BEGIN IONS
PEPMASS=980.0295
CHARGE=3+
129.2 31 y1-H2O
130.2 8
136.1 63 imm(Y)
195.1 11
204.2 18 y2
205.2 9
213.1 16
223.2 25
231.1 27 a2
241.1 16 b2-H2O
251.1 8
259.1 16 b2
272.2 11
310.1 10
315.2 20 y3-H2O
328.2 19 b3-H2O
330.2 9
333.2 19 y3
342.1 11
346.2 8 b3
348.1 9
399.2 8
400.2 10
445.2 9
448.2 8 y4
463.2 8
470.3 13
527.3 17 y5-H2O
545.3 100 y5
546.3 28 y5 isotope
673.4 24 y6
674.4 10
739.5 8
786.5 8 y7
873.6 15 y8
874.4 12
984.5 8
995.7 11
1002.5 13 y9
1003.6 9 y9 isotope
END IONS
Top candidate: EESYES(ph)S(ph)GEHES(ph)LTMESLKPDEGK
Conf.: 0.35
Other contenders: EESYES(ph)S(ph)GEHESLT(ph)MESLKPDEGK 0.10; EESYES(ph)SGEHES(ph)LT(ph)MESLKPDEGK 0.10; EESYESS(ph)GEHES(ph)LT(ph)MESLKPDEGK 0.10
The fragments leave the site open.

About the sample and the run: The sample was taken from Mus musculus. Mass spectrometer: Orbitrap Fusion Lumos. Expect fragment mass errors of up to 0.5 m/z.